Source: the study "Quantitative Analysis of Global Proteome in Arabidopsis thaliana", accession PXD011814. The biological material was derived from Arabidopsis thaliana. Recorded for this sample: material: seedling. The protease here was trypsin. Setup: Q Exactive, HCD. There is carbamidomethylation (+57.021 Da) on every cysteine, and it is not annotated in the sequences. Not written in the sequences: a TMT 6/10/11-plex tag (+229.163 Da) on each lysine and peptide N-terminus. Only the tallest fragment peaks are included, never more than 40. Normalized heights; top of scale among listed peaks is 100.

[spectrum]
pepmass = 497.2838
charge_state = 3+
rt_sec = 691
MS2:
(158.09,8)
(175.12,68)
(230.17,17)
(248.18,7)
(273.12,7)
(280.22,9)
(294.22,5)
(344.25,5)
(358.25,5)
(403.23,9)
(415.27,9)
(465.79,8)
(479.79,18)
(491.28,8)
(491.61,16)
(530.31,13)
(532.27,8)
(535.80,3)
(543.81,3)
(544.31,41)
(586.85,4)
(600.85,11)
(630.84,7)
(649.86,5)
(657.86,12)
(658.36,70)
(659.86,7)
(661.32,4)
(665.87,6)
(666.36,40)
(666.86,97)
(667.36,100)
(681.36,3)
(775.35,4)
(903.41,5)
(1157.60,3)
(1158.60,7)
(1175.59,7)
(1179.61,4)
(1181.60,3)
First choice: KQNEELDR
Estimated confidence: almost certain, 99%
Elemental formula: C57[13C]8H110N16[15N]2O21
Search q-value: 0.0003
Residues whose order the peaks leave open: none
Annotated peaks: 658.36 (b7++); 175.12 (y1); 544.31 (b5++); 479.79 (b4++); 230.17 (tag ion); 491.61 (parent-NH3+++); 600.85 (b6++); 403.23 (y3); 415.27 (b3++); 491.28 (parent-H2O+++); 532.27 (y4); 158.09 (y1-NH3); 273.12 (y2-NH3); 358.25 (b2++); 903.41 (y7); 294.22 (b1++); 649.86 (b7-NH3++); 775.35 (y6); 661.32 (y5)